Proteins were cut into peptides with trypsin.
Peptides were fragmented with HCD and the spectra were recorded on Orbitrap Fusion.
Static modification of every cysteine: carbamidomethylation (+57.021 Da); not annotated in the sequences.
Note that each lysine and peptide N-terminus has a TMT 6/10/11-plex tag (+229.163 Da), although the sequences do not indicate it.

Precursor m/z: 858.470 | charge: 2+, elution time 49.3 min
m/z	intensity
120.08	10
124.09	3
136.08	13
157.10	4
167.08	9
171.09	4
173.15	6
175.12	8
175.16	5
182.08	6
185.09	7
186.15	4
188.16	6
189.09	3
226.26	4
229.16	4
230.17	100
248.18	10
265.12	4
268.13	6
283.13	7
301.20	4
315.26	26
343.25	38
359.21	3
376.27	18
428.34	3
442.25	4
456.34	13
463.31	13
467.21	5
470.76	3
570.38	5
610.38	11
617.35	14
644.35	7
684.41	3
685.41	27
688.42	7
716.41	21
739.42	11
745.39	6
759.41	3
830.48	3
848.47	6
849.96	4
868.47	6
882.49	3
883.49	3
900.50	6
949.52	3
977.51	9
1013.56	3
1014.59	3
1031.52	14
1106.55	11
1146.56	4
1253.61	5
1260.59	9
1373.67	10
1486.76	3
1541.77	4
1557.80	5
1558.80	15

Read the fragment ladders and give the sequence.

Precursor (2+) at m/z 858.470: neutral mass 1714.925 Da.

y series from the C-terminal end, starting value H2O + H+ (19.018):
y1 376.27: +357.25 = K(+229.16)
y2 463.31: +87.04 = S
y3 610.38: +147.07 = F
y4 739.42: +129.04 = E
y5 868.47: +129.05 = E
y6 1031.52: +163.05 = Y
y7 1146.56: +115.04 = D
y8 1260.59: +114.03 = N
y9 1373.67: +113.08 = L/I
What is left from the last y ion to MH+: 342.26 = L/I with the terminal +229.16

b ions: N-terminus first, starting mass one proton (1.007):
b1 343.25: +342.24 = L/I with the terminal +229.16
b2 456.34: +113.09 = L/I
b3 570.38: +114.04 = N
b4 685.41: +115.03 = D
b5 848.47: +163.06 = Y
b6 977.51: +129.04 = E
b7 1106.55: +129.04 = E
b8 1253.61: +147.06 = F
MH+ less water exceeds the last b ion by 444.31, corresponding to a stretch that the mass alone does not identify

For the matched peptide, IINDYEEFSK, the calculated mass is 1714.918 Da. Note that the steps do not separate L from I.

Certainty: 0.99
Fragment annotation: 120.08 -> imm(F), 136.08 -> imm(Y), 230.17 -> intact tag, 315.26 -> a1, 343.25 -> b1, 376.27 -> y1, 428.34 -> a2, 456.34 -> b2, 463.31 -> y2, 570.38 -> b3, 610.38 -> y3, 685.41 -> b4, 739.42 -> y4, 848.47 -> b5, 849.96 -> precursor-NH3^2+, 868.47 -> y5, 949.52 -> a6, 977.51 -> b6, 1031.52 -> y6, 1106.55 -> b7, 1146.56 -> y7, 1253.61 -> b8, 1260.59 -> y8, 1373.67 -> y9